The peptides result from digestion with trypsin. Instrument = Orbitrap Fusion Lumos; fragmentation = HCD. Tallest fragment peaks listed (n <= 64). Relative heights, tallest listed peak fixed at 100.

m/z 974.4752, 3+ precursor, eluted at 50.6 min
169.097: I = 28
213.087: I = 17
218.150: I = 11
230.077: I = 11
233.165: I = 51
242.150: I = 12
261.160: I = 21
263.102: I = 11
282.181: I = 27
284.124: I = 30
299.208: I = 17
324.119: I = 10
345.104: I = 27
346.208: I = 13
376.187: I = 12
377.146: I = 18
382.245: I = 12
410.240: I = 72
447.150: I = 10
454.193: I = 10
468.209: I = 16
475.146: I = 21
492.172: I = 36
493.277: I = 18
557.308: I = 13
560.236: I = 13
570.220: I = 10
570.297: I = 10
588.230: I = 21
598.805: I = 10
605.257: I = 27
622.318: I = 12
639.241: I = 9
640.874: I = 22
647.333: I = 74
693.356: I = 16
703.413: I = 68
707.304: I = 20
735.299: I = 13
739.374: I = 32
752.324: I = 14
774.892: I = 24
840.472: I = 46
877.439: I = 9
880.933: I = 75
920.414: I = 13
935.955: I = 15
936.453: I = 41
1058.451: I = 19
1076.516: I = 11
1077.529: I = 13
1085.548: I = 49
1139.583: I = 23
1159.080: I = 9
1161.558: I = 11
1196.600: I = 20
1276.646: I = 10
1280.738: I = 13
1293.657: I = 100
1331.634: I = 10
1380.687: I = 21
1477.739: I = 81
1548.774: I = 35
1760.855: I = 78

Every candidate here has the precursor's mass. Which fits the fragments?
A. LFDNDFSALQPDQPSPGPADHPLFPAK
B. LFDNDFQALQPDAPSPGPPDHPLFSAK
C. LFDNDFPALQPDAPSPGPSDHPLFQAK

Choose C, LFDNDFPALQPDAPSPGPSDHPLFQAK. The b and y ion matches total 7 for A, 7 for B and 26 for C.

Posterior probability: 0.99
Peak identities: 169.097 = int(PA), 213.087 = int(PD), 218.150 = y2+, 230.077 = int(DN), 233.165 = a2+, 242.150 = int(LQ), 261.160 = b2+, 263.102 = int(FD), 282.181 = int(PAL), 284.124 = int(PDA), 345.104 = int(DND), 346.208 = y3+, 376.187 = b3+, 377.146 = int(FDN), 410.240 = int(PALQ), 454.193 = int(PGPSD), 468.209 = int(PDAPS), 492.172 = int(FDND), 493.277 = y4+, 557.308 = int(PLFQA), 570.297 = y10++, 588.230 = b5-NH3+, 598.805 = y11++, 605.257 = b5+, 622.318 = int(PALQPD), 647.333 = y12++, 703.413 = y6+, 735.299 = b6-NH3+, 739.374 = y14++, 752.324 = b6+, 774.892 = y15++, 840.472 = y7+, 880.933 = y17++, 920.414 = b8+, 935.955 = y18-H2O++, 936.453 = y18-NH3++, 1085.548 = y21++, 1139.583 = y10+, 1159.080 = y22++, 1161.558 = b10+, 1196.600 = y11+, 1293.657 = y12+, 1380.687 = y13+, 1477.739 = y14+, 1548.774 = y15+, 1760.855 = y17+